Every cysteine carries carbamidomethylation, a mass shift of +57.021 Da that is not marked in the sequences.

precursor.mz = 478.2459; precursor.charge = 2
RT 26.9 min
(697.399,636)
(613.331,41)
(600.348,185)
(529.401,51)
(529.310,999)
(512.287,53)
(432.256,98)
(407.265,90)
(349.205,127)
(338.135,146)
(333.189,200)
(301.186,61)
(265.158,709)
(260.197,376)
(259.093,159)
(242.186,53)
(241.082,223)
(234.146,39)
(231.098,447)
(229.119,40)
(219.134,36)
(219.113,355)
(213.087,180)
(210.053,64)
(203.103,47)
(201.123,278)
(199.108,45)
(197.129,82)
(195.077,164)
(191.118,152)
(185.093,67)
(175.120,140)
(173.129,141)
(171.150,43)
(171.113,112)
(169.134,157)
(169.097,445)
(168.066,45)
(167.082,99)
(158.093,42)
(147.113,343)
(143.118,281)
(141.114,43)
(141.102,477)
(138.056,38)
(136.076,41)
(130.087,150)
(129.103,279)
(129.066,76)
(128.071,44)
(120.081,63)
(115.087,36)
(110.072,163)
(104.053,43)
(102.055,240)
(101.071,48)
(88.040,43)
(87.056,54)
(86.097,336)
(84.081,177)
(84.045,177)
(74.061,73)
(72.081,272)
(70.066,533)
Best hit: EEPAPVGTR (very strong)
Modified residues: none | Formula: C40H66N12O15 | Precursor mass error: +0.2 ppm | Explained intensity: 58% | Bonds covered: 6 of 8 | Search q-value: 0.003 | Observed mass: 954.477 Da
Fragment annotation: 529.310 -> y5; 265.158 -> y5^2+; 697.399 -> y7; 70.066 -> immonium P; 141.102 -> int PA-CO; 231.098 -> a2; 169.097 -> int PA; 72.081 -> immonium V; 102.055 -> a1; 241.082 -> b2-H2O; 333.189 -> y3; 600.348 -> y6; 84.045 -> immonium E-H2O; 259.093 -> b2; 169.134 -> int PV-CO; 338.135 -> b3-H2O; 175.120 -> y1; 349.205 -> y7^2+; 432.256 -> y4; 197.129 -> int PV; 74.061 -> immonium T; 512.287 -> y5-NH3; 158.093 -> y1-NH3

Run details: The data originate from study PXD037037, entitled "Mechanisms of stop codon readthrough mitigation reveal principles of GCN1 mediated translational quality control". Species listed for the study: Caenorhabditis elegans and Homo sapiens. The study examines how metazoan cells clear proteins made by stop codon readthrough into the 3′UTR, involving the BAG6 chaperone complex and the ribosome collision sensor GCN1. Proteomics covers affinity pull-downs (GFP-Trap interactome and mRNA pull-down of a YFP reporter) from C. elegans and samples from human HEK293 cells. The proteins had been digested by trypsin. Spectra from Q Exactive HF, fragmentation method HCD.